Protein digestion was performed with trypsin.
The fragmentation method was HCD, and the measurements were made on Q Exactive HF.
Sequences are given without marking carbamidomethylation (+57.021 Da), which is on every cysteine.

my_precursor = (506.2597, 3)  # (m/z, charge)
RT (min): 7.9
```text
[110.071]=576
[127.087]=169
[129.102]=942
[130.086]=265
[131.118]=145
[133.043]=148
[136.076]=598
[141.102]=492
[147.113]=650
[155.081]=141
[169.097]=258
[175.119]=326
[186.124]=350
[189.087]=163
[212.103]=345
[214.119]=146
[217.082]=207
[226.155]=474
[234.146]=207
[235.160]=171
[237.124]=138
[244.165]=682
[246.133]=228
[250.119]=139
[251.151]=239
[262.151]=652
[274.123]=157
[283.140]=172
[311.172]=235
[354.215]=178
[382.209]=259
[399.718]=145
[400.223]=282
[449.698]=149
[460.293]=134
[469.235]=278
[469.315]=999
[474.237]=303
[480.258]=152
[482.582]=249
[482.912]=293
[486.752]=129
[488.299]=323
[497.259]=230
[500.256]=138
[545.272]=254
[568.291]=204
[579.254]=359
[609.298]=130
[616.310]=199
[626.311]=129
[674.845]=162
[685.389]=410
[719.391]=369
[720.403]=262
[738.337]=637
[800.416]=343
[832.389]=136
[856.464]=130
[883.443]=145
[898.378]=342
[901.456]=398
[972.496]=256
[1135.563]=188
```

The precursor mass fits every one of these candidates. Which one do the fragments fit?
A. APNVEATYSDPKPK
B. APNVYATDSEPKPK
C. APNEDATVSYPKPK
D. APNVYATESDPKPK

(B)
The b and y ion matches total 10 for A, 18 for B, 7 for C and 16 for D.

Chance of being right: 99%
Interpreted peaks: y1 = 147.113, y2 = 244.165, y4 = 469.315, y4(2+) = 235.160, y6 = 685.389, y7 = 800.416, y8 = 901.456, y9 = 972.496, y9(2+) = 486.752, y10 = 1135.563, y10(2+) = 568.291, y12(2+) = 674.845, y13(3+) = 482.582, b2 = 169.097, b3 = 283.140, b4 = 382.209, b5 = 545.272, b6 = 616.310, b8 = 832.389, y1-H2O = 129.102, y1-NH3 = 130.086, y2-H2O = 226.155, a2 = 141.102, a4 = 354.215, p-H2O(3+) = 500.256, NV-CO internal = 186.124, TD-CO internal = 189.087, PN internal = 212.103, NV internal = 214.119, TD internal = 217.082, PNV internal = 311.172, PNVY internal = 474.237, Y immonium = 136.076, y13(3+)+i = 482.912